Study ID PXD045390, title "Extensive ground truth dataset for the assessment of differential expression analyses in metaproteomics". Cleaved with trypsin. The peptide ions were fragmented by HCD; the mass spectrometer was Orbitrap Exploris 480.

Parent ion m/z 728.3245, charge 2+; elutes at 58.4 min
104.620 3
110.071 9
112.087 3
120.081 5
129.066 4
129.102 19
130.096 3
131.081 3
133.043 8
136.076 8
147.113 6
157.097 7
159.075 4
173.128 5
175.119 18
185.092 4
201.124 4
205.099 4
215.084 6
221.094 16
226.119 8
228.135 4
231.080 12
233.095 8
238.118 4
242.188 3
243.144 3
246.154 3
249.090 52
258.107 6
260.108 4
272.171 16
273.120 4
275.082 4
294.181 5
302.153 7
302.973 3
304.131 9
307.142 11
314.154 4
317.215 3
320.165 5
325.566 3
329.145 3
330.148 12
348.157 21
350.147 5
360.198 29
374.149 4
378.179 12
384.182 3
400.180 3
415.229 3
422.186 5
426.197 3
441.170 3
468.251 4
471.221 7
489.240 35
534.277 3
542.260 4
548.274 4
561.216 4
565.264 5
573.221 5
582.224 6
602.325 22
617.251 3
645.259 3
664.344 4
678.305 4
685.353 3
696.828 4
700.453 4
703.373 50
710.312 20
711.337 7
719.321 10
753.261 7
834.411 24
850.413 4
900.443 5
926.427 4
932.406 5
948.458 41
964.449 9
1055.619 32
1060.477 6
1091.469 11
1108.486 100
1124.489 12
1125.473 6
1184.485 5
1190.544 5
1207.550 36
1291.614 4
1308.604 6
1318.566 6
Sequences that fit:
  M(ox)TVC(cam)NMTIEGGAR (very strong)
Modified residues: oxidation on M1 and carbamidomethylation on C4
Molecular formula: C56H98N18O21S3
Monoisotopic mass: 1454.6316 Da
Precursor mass error: +2.0 ppm
Intensity explained: 58%
Bond coverage: 11 of 12
Observed mass: 1454.634 Da
Residues the ladder does not order: none
Peak annotations: [(1108.486, "y10"), (249.090, "b2"), (703.373, "y7"), (948.458, "y9"), (1207.550, "y11"), (489.240, "y5"), (360.198, "y4"), (834.411, "y8"), (602.325, "y6"), (348.157, "b3"), (175.119, "y1"), (221.094, "a2"), (330.148, "b3-H2O"), (231.080, "b2-H2O"), (1091.469, "y10-NH3"), (719.321, "prec-H2O²⁺"), (233.095, "internal-MT"), (133.043, "imm. C(cam)"), (215.084, "internal-MT-H2O"), (1308.604, "y12"), (320.165, "a3"), (173.128, "internal-TV-CO"), (260.108, "internal-VC(cam)"), (275.082, "internal-C(cam)N"), (205.099, "internal-MT-CO"), (201.124, "internal-TV"), (185.092, "b2-CH4SO"), (129.066, "internal-GA"), (374.149, "internal-VC(cam)N"), (685.353, "y7-H2O"), (246.154, "y2"), (112.087, "imm. R-NH3")]